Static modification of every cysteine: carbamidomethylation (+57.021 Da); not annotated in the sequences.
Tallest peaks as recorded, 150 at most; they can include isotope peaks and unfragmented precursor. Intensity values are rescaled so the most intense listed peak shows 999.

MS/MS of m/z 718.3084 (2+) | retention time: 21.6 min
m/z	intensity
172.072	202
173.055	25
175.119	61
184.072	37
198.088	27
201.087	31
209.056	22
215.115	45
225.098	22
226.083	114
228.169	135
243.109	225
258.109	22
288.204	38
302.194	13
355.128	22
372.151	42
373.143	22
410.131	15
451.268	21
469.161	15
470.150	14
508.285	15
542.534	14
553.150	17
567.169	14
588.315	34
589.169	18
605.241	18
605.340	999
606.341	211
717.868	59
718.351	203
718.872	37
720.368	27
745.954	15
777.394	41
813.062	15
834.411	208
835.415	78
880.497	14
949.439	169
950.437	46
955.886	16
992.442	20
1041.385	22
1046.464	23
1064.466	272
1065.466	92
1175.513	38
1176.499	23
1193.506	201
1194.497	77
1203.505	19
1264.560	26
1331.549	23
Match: NGAEDDGGDPGYIR
Confidence: 0.99
Chemical formula: C58H86N18O25; Precursor error: +0.8 ppm; Bond coverage: 12 of 13; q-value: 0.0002; Species: Equus caballus; Stretches of unproven order: N1-G2
Labelled peaks: 172.07 -> b2, 173.06 -> DG internal, 175.12 -> y1, 201.09 -> AE internal, 215.12 -> a3, 225.10 -> b3-18, 226.08 -> b3-17, 243.11 -> b3, 258.11 -> GAE internal, 288.20 -> y2, 355.13 -> b4-17, 372.15 -> b4, 451.27 -> y3, 470.15 -> b5-17, 508.29 -> y4, 588.32 -> y5-17, 605.34 -> y5, 606.34 -> y5 iso1, 720.37 -> y6, 777.39 -> y7, 834.41 -> y8, 835.42 -> y8 iso1, 949.44 -> y9, 950.44 -> y9 iso1, 1046.46 -> y10-18, 1064.47 -> y10, 1065.47 -> y10 iso1, 1193.51 -> y11

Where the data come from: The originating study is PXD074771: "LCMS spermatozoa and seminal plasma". Sample organism: Equus caballus. Paired proteomic comparison of seminal plasma and spermatozoa fractions obtained from the same ejaculates of adult stallions. The aim is to compare abundance-based functional specialization between the two semen compartments. Digest: trypsin. Note that the data were acquired on Q Exactive HF with HCD fragmentation.